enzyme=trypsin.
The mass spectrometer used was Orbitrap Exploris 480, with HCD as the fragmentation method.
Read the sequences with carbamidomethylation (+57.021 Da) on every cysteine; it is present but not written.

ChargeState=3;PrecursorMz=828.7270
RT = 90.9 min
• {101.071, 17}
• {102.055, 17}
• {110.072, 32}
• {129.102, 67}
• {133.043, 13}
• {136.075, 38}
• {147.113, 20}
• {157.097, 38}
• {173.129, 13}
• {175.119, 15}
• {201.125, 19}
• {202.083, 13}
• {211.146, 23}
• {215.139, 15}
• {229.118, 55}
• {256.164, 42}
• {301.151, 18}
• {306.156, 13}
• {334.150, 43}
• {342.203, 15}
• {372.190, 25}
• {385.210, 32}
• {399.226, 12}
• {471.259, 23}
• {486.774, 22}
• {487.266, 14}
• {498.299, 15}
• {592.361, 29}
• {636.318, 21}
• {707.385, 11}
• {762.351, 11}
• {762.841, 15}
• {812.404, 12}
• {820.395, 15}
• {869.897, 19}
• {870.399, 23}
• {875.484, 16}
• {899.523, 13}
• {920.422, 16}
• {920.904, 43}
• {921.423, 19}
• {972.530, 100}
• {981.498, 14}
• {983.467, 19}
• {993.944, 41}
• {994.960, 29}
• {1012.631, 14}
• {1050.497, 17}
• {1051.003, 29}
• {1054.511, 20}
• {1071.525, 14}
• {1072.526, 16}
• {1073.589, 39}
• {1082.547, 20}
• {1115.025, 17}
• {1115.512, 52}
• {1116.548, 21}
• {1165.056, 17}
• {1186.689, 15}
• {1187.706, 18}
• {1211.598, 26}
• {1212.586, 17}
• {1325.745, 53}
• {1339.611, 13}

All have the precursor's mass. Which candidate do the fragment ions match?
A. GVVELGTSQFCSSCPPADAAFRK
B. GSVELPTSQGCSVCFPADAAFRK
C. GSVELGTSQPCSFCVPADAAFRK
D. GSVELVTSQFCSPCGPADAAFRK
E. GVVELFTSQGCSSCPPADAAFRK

E fits best.

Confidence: 99%
Annotation: y1 at 147.113 | y5 at 592.361 | y6 at 707.385 | y8 at 875.484 | y9 at 972.530 | y9 2+ at 486.774 | y14 2+ at 762.351 | y16 2+ at 869.897 | y17 2+ at 920.422 | y18 2+ at 993.944 | y19 2+ at 1050.497 | y20 2+ at 1115.025 | b2 at 157.097 | b3 at 256.164 | b4 at 385.210 | b5 at 498.299 | y10-NH3 at 1115.512 | a2 at 129.102 | internal-VEL at 342.203 | immonium Q at 101.071 | immonium E at 102.055 | immonium C(cam) at 133.043 | y16 2+ isotope at 870.399 | y19 2+ isotope at 1051.003